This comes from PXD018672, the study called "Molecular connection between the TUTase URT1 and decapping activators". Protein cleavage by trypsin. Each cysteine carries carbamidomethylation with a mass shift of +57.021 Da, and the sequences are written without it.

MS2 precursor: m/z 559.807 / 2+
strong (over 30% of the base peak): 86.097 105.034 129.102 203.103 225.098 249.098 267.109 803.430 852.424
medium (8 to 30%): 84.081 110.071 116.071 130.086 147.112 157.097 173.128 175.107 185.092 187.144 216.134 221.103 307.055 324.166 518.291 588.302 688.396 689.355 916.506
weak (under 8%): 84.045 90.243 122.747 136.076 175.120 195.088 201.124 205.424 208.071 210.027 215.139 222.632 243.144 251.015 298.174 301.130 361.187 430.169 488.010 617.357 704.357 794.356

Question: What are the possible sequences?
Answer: TTIDAVNKEK
Match probability: 0.99

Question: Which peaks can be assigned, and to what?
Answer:
immonium E-H2O	84.045
immonium K-NH3	84.081
immonium L/I	86.097
y1-H2O	129.102
y1-NH3	130.086
y1	147.112
a2	175.107
b2-H2O	185.092
b2	203.103
b3-H2O	298.174
y4	518.291
y5	617.357
y6	688.396
y7	803.430
y8	916.506

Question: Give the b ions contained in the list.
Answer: b2.

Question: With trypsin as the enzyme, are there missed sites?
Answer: The chain stayed uncut after K8, which makes 1.